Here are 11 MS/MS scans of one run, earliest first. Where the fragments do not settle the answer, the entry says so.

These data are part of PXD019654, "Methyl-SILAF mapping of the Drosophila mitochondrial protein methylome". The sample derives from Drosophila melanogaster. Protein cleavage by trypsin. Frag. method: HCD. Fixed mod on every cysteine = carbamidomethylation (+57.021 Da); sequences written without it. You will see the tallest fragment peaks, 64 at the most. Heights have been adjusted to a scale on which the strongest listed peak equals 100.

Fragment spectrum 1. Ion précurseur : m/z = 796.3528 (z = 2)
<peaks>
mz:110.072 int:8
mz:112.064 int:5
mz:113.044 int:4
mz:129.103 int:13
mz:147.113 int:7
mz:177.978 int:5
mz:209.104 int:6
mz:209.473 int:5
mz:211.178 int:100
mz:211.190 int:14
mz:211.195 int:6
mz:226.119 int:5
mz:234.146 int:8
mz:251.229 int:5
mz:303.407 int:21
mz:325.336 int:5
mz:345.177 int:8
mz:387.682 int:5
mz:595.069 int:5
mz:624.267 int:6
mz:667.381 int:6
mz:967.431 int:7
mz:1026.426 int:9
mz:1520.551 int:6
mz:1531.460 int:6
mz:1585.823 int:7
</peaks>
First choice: VEAHQCELCTESK selected as M+1
Conf.: 0.90
Protein: GH09876p (BEST:GH09876, Q9VJ22)
What each peak is: 110.072 (Imm-H) | 129.103 (y1-H2O) | 147.113 (y1) | 234.146 (y2) | 345.177 (y3-H2O) | 624.267 (y5) | 967.431 (b8) | 1026.426 (y8)

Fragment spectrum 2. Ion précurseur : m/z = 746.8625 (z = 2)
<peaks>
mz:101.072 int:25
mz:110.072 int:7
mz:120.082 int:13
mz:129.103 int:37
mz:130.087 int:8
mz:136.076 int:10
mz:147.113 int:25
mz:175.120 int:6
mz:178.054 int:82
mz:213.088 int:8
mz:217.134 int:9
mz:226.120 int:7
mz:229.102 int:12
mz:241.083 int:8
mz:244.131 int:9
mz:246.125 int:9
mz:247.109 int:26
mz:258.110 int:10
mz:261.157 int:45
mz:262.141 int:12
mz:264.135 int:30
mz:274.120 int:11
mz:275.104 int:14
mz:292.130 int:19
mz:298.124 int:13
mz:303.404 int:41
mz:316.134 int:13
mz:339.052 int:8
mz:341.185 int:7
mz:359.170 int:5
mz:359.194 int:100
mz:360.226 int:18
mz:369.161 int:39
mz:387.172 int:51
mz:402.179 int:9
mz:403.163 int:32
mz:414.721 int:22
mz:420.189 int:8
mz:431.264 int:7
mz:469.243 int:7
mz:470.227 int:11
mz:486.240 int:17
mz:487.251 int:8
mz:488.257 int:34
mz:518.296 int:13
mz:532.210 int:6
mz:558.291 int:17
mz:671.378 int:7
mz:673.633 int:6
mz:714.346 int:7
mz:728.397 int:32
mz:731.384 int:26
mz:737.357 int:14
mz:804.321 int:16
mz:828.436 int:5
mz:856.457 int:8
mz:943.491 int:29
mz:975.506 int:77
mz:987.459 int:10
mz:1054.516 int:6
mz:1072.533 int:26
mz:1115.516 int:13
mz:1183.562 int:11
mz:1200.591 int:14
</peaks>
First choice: QYQESQGLAQPDK selected as M+1
Conf.: 0.99
Protein: Elongation factor G, mitochondrial (mEFG1, Q9VM33)
What each peak is: 101.072 (a1) | 129.103 (y1-H2O) | 130.087 (y1-NH3) | 136.076 (Imm-Y) | 147.113 (y1) | 213.088 (internal-PD) | 226.120 (internal-QP) | 244.131 (y2-H2O) | 258.110 (internal-QE) | 262.141 (y2) | 264.135 (a2) | 274.120 (b2-H2O) | 275.104 (b2-NH3) | 292.130 (b2) | 341.185 (y3-H2O) | 359.194 (y3) | 402.179 (b3-H2O) | 403.163 (b3-NH3) | 420.189 (b3) | 469.243 (y4-H2O) | 470.227 (y4-NH3) | 487.251 (y4) | 532.210 (b4-NH3) | 558.291 (y5) | 671.378 (y6) | 728.397 (y7) | 737.357 (precursor-H2O²⁺) | 804.321 (b7-NH3) | 856.457 (y8) | 943.491 (y9) | 987.459 (b9-H2O) | 1054.516 (y10-H2O) | 1072.533 (y10) | 1115.516 (b10-H2O) | 1183.562 (y11-NH3) | 1200.591 (y11)

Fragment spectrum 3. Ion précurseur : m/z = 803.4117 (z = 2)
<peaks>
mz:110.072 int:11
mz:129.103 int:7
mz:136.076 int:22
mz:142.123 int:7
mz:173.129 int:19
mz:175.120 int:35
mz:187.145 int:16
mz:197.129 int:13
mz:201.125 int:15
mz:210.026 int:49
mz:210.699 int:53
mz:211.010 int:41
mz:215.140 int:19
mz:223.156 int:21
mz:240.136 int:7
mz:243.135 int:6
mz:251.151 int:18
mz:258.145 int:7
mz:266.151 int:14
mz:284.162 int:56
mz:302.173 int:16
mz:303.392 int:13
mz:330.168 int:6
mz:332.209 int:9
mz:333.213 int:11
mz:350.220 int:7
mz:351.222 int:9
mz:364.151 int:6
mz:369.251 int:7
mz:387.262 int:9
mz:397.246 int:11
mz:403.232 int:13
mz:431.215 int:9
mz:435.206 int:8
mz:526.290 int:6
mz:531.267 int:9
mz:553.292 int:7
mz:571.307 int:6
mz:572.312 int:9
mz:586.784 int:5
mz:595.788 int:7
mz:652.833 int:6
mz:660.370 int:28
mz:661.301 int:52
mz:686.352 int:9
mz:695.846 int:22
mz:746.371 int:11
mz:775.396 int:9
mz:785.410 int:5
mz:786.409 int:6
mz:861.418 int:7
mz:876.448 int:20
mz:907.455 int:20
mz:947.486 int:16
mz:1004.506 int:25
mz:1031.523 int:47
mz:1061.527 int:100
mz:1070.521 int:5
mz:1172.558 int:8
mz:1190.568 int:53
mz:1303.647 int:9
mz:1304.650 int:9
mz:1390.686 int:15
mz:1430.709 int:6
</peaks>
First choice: LTSLEGGATDKELDR selected as M+1
Conf.: 0.99
Protein: Mitochondrial nucleoid factor 1 (Dmel\CG46459, A0A6H2EGA2)
What each peak is: 173.129 (internal-SL-CO) | 175.120 (y1) | 187.145 (a2) | 197.129 (b2-H2O) | 201.125 (internal-SL) | 215.140 (b2) | 240.136 (internal-KE-H2O) | 243.135 (internal-LE) | 258.145 (internal-KE) | 284.162 (b3-H2O) | 302.173 (b3) | 330.168 (internal-SLE) | 397.246 (b4-H2O) | 403.232 (y3) | 431.215 (internal-TSLE) | 526.290 (b5-H2O) | 531.267 (y10²⁺) | 586.784 (y11-H2O²⁺) | 595.788 (y11²⁺) | 660.370 (y5) | 695.846 (y13²⁺) | 746.371 (y14²⁺) | 775.396 (y6) | 876.448 (y7) | 947.486 (y8) | 1004.506 (y9) | 1061.527 (y10) | 1172.558 (y11-H2O) | 1190.568 (y11) | 1303.647 (y12) | 1304.650 (y12 M+1) | 1390.686 (y13) | 1430.709 (b14)

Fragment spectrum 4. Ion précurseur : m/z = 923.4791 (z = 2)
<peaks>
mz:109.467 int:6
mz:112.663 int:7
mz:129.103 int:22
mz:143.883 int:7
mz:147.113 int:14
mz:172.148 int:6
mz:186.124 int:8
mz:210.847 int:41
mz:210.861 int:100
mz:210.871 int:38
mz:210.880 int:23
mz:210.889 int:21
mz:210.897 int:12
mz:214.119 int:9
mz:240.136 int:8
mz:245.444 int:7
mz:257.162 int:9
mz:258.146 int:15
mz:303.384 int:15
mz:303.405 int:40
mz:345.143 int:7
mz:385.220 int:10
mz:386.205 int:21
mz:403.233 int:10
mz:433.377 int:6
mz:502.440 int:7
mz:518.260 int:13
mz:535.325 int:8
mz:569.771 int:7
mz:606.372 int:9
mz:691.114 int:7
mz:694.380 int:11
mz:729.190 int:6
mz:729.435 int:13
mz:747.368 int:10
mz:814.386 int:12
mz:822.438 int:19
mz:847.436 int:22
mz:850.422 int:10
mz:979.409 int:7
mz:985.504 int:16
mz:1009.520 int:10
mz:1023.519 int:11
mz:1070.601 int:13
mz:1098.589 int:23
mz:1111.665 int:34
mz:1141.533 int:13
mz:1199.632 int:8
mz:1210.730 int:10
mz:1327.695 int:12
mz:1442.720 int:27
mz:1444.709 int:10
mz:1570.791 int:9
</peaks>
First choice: RITHWQYLTQDQQK selected as M+1
Conf.: 0.99
What each peak is: 129.103 (y1-H2O) | 147.113 (y1) | 257.162 (y2-H2O) | 258.146 (y2-NH3) | 345.143 (internal-TQD) | 385.220 (y3-H2O) | 386.205 (y3-NH3) | 403.233 (y3) | 518.260 (y4) | 694.380 (b5) | 747.368 (y6) | 822.438 (b6) | 985.504 (b7) | 1023.519 (y8) | 1098.589 (b8) | 1199.632 (b9) | 1327.695 (b10) | 1442.720 (b11) | 1570.791 (b12)

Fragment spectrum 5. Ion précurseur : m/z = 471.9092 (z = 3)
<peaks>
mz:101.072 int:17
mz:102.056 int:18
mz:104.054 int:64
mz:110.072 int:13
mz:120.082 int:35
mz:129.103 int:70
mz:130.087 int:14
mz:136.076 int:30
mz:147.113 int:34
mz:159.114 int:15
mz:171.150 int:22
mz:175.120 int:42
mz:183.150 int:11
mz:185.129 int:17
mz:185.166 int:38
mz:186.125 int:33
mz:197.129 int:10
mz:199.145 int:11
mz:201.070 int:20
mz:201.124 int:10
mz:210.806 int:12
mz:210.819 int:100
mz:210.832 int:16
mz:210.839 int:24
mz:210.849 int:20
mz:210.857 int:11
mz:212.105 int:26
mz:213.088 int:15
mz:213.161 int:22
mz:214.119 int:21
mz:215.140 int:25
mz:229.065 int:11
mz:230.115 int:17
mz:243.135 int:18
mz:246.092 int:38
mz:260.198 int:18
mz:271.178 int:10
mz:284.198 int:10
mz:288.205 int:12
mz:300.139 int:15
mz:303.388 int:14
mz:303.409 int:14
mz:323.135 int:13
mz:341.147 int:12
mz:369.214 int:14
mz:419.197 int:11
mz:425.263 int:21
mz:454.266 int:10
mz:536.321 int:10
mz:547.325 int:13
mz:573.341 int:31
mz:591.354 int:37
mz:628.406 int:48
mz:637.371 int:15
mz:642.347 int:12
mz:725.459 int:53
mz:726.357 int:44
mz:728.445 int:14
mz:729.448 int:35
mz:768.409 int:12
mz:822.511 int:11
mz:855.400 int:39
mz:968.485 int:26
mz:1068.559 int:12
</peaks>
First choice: MNVVLEGEDHIR selected as M+2
Conf.: 0.99
Protein: Acyl-coenzyme A oxidase (Acox3, B7Z028)
What each peak is: 102.056 (Imm-E) | 104.054 (Imm-M) | 110.072 (Imm-H) | 175.120 (y1) | 229.065 (b2-NH3) | 246.092 (b2) | 271.178 (y2-NH3) | 288.205 (y2) | 419.197 (y7-H2O²⁺) | 425.263 (y3) | 726.357 (y6) | 855.400 (y7) | 968.485 (y8)

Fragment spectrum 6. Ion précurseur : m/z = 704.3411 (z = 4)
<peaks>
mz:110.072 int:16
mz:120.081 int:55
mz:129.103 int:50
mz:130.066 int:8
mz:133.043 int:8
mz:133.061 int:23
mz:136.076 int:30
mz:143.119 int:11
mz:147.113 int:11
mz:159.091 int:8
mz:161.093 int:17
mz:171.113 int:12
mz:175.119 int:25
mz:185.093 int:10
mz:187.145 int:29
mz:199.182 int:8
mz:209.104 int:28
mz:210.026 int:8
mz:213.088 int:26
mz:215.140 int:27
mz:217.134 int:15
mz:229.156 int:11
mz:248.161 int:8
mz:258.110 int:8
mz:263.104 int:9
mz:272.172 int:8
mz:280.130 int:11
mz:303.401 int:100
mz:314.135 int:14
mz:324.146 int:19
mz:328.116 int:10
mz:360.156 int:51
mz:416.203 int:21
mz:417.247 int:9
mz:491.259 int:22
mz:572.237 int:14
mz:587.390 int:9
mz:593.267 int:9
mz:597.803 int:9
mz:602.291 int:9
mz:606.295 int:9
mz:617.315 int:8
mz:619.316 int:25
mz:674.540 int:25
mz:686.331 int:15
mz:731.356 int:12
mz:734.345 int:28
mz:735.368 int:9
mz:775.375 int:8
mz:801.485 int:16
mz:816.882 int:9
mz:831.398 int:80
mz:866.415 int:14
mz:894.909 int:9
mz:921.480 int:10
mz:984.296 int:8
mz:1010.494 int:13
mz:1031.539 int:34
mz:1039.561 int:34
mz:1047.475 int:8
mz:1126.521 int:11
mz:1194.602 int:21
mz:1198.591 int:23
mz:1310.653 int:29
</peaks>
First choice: WHKEPIQEYVPFDPDTPDQSASAR selected as M+1
Conf.: 0.90
What each peak is: 110.072 (Imm-H) | 120.081 (Imm-F) | 136.076 (Imm-Y) | 159.091 (Imm-W) | 175.119 (y1) | 314.135 (internal-PDT) | 324.146 (b2) | 328.116 (internal-DPD) | 360.156 (internal-PFD) | 416.203 (y8²⁺) | 491.259 (y5) | 572.237 (internal-PFDPD) | 602.291 (y6-NH3) | 606.295 (b9²⁺) | 619.316 (y6) | 734.345 (y7) | 831.398 (y8) | 1047.475 (y10) | 1126.521 (y11-H2O) | 1310.653 (b10)

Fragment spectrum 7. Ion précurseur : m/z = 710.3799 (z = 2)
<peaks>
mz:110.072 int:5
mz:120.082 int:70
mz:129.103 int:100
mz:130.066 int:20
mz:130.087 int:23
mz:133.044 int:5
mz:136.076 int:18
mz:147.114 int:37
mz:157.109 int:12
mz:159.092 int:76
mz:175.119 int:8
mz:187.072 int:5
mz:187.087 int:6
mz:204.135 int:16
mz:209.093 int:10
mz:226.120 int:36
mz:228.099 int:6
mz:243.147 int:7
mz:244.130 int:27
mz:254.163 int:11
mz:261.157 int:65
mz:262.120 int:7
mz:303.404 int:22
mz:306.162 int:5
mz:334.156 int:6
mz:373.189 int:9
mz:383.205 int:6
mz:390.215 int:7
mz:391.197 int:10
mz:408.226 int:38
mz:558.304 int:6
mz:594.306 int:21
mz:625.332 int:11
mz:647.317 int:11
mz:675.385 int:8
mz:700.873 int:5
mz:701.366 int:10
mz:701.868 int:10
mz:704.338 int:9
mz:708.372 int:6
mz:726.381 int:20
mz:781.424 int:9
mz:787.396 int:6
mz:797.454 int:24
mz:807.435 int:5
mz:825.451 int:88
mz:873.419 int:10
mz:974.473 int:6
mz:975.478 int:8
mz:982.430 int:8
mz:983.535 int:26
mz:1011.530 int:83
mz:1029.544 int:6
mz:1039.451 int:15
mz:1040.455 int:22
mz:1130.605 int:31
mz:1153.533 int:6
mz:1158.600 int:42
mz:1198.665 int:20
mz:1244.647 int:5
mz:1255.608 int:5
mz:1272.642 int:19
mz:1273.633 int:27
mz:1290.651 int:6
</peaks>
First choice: RPELETVWFNK selected as M+1
Conf.: 0.99
Protein: Sideroflexin-1-3 (Sfxn1-3, Q9VN13)
What each peak is: 120.082 (Imm-F) | 129.103 (y1-H2O) | 130.087 (y1-NH3) | 147.114 (y1) | 159.092 (Imm-W) | 243.147 (y2-H2O) | 244.130 (y2-NH3) | 254.163 (b2) | 261.157 (y2) | 262.120 (internal-FN) | 306.162 (internal-WF-CO) | 334.156 (internal-WF) | 383.205 (b3) | 390.215 (y3-H2O) | 391.197 (y3-NH3) | 408.226 (y3) | 594.306 (y4) | 625.332 (b5) | 700.873 (precursor-H2O²⁺) | 701.366 (precursor-NH3²⁺) | 701.868 (precursor-NH3²⁺ M+1) | 708.372 (b6-H2O) | 726.381 (b6) | 797.454 (a7) | 807.435 (b7-H2O) | 825.451 (b7) | 983.535 (a8) | 1011.530 (b8) | 1130.605 (a9) | 1158.600 (b9) | 1244.647 (y10-H2O) | 1255.608 (b10-NH3) | 1272.642 (b10)

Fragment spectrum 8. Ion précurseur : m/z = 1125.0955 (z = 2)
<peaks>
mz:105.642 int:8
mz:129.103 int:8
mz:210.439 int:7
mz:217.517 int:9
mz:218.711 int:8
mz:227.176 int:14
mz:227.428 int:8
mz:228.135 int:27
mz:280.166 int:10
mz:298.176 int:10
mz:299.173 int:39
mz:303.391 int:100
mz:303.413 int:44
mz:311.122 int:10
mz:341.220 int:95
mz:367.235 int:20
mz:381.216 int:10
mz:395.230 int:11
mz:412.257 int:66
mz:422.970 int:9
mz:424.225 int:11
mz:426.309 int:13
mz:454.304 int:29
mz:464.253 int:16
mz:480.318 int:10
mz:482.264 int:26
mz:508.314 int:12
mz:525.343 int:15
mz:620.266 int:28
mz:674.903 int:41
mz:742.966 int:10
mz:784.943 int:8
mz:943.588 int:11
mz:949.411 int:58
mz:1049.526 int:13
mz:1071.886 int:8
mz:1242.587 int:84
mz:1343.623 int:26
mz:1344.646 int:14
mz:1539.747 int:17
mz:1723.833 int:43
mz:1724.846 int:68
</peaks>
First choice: IINLAPSPVTPPVPTMPGMCR selected as M+1
Conf.: 0.90
What each peak is: 227.176 (b2) | 280.166 (internal-PVT-H2O) | 298.176 (internal-PVT) | 299.173 (internal-NLA) | 341.220 (b3) | 381.216 (internal-PSPV) | 395.230 (internal-PVTP) | 412.257 (internal-INLA) | 426.309 (a4) | 454.304 (b4) | 482.264 (internal-PSPVT) | 508.314 (b5-NH3) | 525.343 (b5) | 620.266 (y5) | 949.411 (y8) | 1242.587 (y11) | 1343.623 (y12) | 1539.747 (y14) | 1723.833 (y16) | 1724.846 (y16 M+1)

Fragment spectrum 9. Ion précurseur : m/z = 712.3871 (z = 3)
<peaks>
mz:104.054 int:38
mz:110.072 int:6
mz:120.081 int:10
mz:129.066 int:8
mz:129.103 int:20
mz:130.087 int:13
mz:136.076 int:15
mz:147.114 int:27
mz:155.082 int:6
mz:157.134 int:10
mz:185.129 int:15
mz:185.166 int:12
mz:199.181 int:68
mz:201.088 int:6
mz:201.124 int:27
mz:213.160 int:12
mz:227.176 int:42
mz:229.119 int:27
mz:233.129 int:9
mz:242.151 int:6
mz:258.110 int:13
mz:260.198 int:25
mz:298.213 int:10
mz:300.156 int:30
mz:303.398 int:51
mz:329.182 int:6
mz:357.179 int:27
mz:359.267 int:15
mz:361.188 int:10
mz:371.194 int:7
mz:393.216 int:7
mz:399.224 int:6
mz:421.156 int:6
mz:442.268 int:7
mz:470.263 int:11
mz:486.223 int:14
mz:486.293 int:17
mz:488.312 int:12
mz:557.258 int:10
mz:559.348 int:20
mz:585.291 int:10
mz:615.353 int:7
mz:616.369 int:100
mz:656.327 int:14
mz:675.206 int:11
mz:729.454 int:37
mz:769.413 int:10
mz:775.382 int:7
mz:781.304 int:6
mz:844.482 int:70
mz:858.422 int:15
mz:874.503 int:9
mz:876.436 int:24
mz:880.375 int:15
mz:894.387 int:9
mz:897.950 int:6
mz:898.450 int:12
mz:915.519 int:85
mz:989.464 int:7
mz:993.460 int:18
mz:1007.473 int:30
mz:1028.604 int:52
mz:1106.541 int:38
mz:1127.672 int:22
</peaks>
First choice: IIAGPYCTMVLADLGAEVIK selected as M+1
Conf.: 0.99
Protein: LP04613p (Dmel\CG10877, Q9VDL4)
What each peak is: 104.054 (Imm-M) | 129.066 (internal-AG) | 129.103 (y1-H2O) | 130.087 (y1-NH3) | 136.076 (Imm-Y) | 147.114 (y1) | 155.082 (internal-GP) | 157.134 (internal-IA-CO) | 185.129 (internal-IA) | 185.166 (internal-VL-CO) | 199.181 (a2) | 201.088 (internal-AE) | 201.124 (internal-DL-CO) | 213.160 (internal-VL) | 227.176 (b2) | 229.119 (internal-DL) | 242.151 (internal-IAG) | 258.110 (internal-GAE) | 260.198 (y2) | 298.213 (b3) | 300.156 (internal-LAD) | 357.179 (internal-ADLG) | 359.267 (y3) | 371.194 (internal-LGAE) | 399.224 (internal-VLAD) | 421.156 (internal-PYC) | 488.312 (y4) | 559.348 (y5) | 615.353 (b6) | 616.369 (y6) | 729.454 (y7) | 775.382 (b7) | 844.482 (y8) | 858.422 (b8-H2O) | 876.436 (b8) | 915.519 (y9) | 989.464 (b9-H2O) | 1007.473 (b9) | 1028.604 (y10) | 1106.541 (b10) | 1127.672 (y11)

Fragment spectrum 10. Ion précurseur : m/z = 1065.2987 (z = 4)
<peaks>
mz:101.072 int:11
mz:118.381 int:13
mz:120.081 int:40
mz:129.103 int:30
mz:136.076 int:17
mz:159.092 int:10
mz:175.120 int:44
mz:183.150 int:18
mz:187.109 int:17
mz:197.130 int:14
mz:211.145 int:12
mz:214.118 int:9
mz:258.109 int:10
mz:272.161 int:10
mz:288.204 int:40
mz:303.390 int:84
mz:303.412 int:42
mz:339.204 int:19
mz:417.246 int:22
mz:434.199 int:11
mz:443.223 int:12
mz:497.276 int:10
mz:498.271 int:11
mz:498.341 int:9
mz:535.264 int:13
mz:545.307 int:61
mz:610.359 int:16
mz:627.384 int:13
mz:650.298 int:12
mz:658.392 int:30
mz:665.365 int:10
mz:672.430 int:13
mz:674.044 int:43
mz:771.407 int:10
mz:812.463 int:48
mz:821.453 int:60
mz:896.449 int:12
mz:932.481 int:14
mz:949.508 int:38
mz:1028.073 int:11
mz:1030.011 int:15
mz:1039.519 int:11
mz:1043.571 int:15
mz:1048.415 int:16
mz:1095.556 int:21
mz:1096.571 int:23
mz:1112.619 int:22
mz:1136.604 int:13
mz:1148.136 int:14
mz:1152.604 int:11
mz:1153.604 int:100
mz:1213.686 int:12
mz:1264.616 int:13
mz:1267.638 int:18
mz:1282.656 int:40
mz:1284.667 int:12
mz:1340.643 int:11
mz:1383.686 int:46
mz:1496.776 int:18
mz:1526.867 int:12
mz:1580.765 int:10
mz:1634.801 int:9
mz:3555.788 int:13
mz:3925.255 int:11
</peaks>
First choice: SDAKKPLAEENFSYPIQSAIIASN[+0.9840]GQLTEGFQYIQELR selected as M+1
Conf.: 0.40
Other possibilities: SDAKKPLAEENFSYPIQSAIIASNGQLTEGFQYIQELR selected as M+2 (0.40); SDAKKPLAEEN[+0.9840]FSYPIQSAIIASNGQLTEGFQYIQELR selected as M+1 (0.10)
What each peak is for the first candidate: 101.072 (Imm-Q) | 120.081 (Imm-F) | 136.076 (Imm-Y) | 175.120 (y1) | 183.150 (internal-PL-CO) | 211.145 (internal-PL) | 258.109 (internal-QE) | 272.161 (internal-SAI) | 288.204 (y2) | 339.204 (internal-PIQ) | 417.246 (y3) | 497.276 (internal-PIQSA) | 545.307 (y4) | 610.359 (internal-PIQSAI) | 658.392 (y5) | 821.453 (y6) | 932.481 (y7-NH3) | 949.508 (y7) | 1030.011 (b19-H2O²⁺) | 1095.556 (b20²⁺) | 1096.571 (y8) | 1153.604 (y9) | 1282.656 (y10) | 1383.686 (y11) | 1496.776 (y12) | 1580.765 (b14)

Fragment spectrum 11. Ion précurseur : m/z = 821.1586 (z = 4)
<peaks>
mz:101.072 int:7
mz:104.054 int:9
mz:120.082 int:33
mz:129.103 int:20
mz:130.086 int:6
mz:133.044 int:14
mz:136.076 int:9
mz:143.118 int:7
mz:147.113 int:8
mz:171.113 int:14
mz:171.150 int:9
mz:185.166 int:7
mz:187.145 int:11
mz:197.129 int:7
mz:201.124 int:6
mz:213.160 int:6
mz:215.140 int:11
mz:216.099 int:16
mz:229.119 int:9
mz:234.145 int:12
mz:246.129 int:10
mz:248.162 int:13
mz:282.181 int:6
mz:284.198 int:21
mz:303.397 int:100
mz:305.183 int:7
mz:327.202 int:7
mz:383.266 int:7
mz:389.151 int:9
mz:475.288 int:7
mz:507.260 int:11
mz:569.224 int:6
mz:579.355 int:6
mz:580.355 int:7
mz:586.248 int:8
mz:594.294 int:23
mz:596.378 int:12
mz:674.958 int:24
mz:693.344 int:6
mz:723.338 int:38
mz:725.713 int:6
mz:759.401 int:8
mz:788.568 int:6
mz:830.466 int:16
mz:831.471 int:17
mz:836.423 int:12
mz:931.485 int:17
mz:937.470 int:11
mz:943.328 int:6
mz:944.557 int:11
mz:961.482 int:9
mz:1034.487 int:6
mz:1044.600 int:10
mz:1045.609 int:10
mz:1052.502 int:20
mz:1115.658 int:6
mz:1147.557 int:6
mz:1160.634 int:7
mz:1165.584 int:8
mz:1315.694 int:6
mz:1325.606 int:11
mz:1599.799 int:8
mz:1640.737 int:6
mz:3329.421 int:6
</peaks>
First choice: LDNNEPLKQFADTLEQVCIDTIESGAMTK selected as M+1
Conf.: 0.90
What each peak is: 101.072 (Imm-Q) | 104.054 (Imm-M) | 120.082 (Imm-F) | 129.103 (y1-H2O) | 130.086 (y1-NH3) | 133.044 (Imm-C(cam)) | 147.113 (y1) | 201.124 (a2) | 216.099 (internal-SGA) | 229.119 (b2) | 248.162 (y2) | 389.151 (internal-CID) | 507.260 (y5) | 569.224 (b5-NH3) | 586.248 (b5) | 594.294 (y6) | 693.344 (b12²⁺) | 723.338 (y7) | 836.423 (y8) | 937.470 (y9) | 1034.487 (y10-H2O) | 1052.502 (y10) | 1147.557 (y11-H2O) | 1165.584 (y11) | 1325.606 (y12) | 1599.799 (b14)